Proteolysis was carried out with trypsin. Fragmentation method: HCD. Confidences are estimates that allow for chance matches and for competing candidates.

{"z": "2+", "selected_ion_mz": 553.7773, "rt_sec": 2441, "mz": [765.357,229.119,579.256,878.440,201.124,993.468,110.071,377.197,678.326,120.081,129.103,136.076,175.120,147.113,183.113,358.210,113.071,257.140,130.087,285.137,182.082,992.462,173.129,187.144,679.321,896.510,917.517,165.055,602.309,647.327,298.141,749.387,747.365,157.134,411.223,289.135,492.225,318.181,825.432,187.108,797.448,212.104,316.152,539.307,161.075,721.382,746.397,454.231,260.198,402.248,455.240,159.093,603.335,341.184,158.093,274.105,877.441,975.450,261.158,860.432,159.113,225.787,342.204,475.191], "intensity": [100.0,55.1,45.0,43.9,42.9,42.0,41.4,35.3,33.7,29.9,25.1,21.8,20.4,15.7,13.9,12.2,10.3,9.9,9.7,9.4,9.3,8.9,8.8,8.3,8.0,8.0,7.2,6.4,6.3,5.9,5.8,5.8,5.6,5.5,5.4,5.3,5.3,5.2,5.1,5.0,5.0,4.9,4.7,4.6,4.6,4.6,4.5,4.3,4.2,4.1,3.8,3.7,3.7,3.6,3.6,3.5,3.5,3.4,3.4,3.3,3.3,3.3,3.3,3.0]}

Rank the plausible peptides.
{"IDISVSDAMR": "confident"}

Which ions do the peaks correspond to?
y7	765.357
b2	229.119
y5	579.256
y8	878.440
a2	201.124
y9	993.468
y3	377.197
y6	678.326
y1	175.120
DIS-H2O internal	298.141
b4-H2O	411.223
y2-NH3	289.135
y4	492.225
SV internal	187.108
DIS internal	316.152
y1-NH3	158.093
SDA internal	274.105
y9-H2O	975.450
y8-H2O	860.432
SV-CO internal	159.113
b3	342.204

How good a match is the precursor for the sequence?
A theoretical m/z of 553.7792 puts the error at -3.4 ppm.

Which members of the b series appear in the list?
b2 and b3.

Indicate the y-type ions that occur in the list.
y1, y3, y4, y5, y6, y7, y8 and y9.